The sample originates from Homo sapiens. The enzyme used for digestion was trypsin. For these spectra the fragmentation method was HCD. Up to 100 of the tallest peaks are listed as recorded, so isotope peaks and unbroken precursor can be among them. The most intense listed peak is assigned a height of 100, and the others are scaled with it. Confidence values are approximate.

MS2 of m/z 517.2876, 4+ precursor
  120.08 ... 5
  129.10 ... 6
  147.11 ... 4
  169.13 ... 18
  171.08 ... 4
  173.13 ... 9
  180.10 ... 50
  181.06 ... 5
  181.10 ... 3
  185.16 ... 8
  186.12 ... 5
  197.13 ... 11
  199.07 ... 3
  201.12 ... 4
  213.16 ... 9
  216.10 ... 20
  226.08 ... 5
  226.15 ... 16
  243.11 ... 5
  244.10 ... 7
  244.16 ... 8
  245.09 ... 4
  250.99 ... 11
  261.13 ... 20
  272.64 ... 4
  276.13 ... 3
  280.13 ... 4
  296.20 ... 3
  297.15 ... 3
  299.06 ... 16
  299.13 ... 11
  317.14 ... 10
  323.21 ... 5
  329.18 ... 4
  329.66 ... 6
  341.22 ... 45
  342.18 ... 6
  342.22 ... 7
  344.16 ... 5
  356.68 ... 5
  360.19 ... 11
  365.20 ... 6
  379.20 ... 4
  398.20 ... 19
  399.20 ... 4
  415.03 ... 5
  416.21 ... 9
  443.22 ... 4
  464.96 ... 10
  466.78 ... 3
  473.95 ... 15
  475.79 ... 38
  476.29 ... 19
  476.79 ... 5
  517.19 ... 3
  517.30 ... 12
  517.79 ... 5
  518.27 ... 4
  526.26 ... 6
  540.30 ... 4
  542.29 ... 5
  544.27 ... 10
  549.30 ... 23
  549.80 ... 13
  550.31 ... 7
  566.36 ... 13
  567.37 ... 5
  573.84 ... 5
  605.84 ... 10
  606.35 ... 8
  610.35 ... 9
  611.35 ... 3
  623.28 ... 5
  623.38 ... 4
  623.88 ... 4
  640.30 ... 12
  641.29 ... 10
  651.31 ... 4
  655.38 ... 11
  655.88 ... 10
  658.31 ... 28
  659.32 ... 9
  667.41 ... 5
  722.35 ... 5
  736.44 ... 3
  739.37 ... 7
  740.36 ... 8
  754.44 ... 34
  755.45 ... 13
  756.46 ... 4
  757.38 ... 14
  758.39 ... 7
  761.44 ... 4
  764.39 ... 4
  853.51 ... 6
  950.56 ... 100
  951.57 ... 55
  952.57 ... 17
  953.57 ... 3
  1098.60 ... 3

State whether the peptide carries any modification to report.
Yes, as follows: oxidation on M10.

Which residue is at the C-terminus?
K (lysine).

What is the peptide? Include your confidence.
  SQTVQNVVLM(+15.99)PVSTPKPPK - secure

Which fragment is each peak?
147.11 (y(1)), 244.16 (y(2)), 341.22 (y(3)), 566.36 (y(5)), 667.41 (y(6)), 754.44 (y(7)), 853.51 (y(8)), 950.56 (y(9)), 475.79 (y(9)++), 549.30 (y(10)++), 605.84 (y(11)++), 655.38 (y(12)++), 216.10 (b(2)), 317.14 (b(3)), 416.21 (b(4)), 544.27 (b(5)), 658.31 (b(6)), 757.38 (b(7)), 129.10 (y(1)-H2O), 226.15 (y(2)-H2O), 323.21 (y(3)-H2O), 736.44 (y(7)-H2O), 466.78 (y(9)-H2O++), 517.30 (y(10)-CH4SO++), 540.30 (y(10)-H2O++), 573.84 (y(11)-CH4SO++), 623.38 (y(12)-CH4SO++), 199.07 (b(2)-NH3), 299.13 (b(3)-H2O), 398.20 (b(4)-H2O), 526.26 (b(5)-H2O), 640.30 (b(6)-H2O), 641.29 (b(6)-NH3), 739.37 (b(7)-H2O), 740.36 (b(7)-NH3), 169.13 (PV-CO internal), 173.13 (TV-CO internal), 185.16 (VL-CO internal), 197.13 (PV internal), 201.12 (TV internal), 213.16 (VL internal), 243.11 (QN internal), 245.09 (M(+15.99)P internal), 261.13 (LM(+15.99) internal), 329.18 (QTV internal), 342.18 (VQN internal), 344.16 (M(+15.99)PV internal), 360.19 (VLM(+15.99) internal), 443.22 (TVQN internal), 610.35 (PVSTPK internal), 342.22 (y(3) isotope), 399.20 (b(4)-H2O isotope), 476.29 (y(9)++ isotope), 476.79 (y(9)++ 2nd isotope), 549.80 (y(10)++ isotope), 550.31 (y(10)++ 2nd isotope), 567.37 (y(5) isotope), 606.35 (y(11)++ isotope), 611.35 (PVSTPK internal isotope), 623.88 (y(12)-CH4SO++ isotope), 655.88 (y(12)++ isotope), 659.32 (b(6) isotope), 755.45 (y(7) isotope), 756.46 (y(7) 2nd isotope), 758.39 (b(7) isotope), 951.57 (y(9) isotope), 952.57 (y(9) 2nd isotope), 953.57 (y(9) 3rd isotope)

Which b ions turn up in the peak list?
b2, b3, b4, b5, b6 and b7.